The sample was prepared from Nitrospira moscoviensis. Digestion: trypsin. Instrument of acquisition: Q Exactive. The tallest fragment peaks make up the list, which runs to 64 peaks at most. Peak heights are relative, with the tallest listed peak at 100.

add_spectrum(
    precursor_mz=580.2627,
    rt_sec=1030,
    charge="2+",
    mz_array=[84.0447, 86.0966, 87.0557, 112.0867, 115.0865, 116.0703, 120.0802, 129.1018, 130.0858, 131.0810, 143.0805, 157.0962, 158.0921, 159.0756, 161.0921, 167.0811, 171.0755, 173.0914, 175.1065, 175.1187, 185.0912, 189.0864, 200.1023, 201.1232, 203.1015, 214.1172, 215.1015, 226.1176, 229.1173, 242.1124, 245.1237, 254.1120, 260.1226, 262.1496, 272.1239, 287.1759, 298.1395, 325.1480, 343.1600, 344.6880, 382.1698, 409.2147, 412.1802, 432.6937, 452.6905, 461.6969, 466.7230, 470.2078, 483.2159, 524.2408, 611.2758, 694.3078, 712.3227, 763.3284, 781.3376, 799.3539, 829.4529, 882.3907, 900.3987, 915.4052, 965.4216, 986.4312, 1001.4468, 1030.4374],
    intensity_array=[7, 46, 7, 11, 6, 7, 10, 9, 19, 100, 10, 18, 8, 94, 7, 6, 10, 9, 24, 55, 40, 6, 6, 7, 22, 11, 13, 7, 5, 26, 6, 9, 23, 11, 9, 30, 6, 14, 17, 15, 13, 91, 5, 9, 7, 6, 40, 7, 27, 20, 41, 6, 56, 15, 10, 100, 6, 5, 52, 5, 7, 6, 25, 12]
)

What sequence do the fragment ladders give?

The precursor ion (m/z 580.2627, charge 2+) has a neutral mass of 1158.511 Da.

y-ion series, C-terminus onward, starting at 19.018 (water plus a proton):
y1 175.1187: +156.1009 = R
y2 262.1496: +87.0309 = S
y3 409.2147: +147.0651 = F
y4 524.2408: +115.0261 = D
y5 611.2758: +87.0350 = S
y6 712.3227: +101.0469 = T
y7 799.3539: +87.0312 = S
y8 900.3987: +101.0448 = T
y9 1001.4468: +101.0481 = T
Gap from the last y ion to MH+: 158.07 = a gap, perhaps A + S, or G + T

b series, read from the N-terminus, beginning at a proton (1.007):
b2 159.0756: +158.0683 = a gap, perhaps A + S, or G + T
b3 260.1226: +101.0470 = T

The steps fix <gap 158.0683>TTSTSDFSR, where a mass stands for residues that they leave open.

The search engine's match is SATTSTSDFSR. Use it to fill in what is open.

Gap 158.0683 -> SA (158.069)
Its calculated mass is 1158.515 Da, and the precursor gives 1158.511.

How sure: high, 99%
Peaks accounted for:
R-NH3 immonium	112.0867
F immonium	120.0802
a2	131.0810
y1-NH3	158.0921
b2	159.0756
TS-CO internal	161.0921
TS-H2O internal	171.0755
AT internal	173.0914
TT-CO internal	175.1065
y1	175.1187
TT-H2O internal	185.0912
TS internal	189.0864
TT internal	203.1015
b3-H2O	242.1124
y2-NH3	245.1237
b3	260.1226
y2	262.1496
b4-H2O	343.1600
y3	409.2147
y4	524.2408
y5	611.2758
y6-H2O	694.3078
y6	712.3227
y7-H2O	781.3376
y7	799.3539
y8-H2O	882.3907
y8	900.3987
y9	1001.4468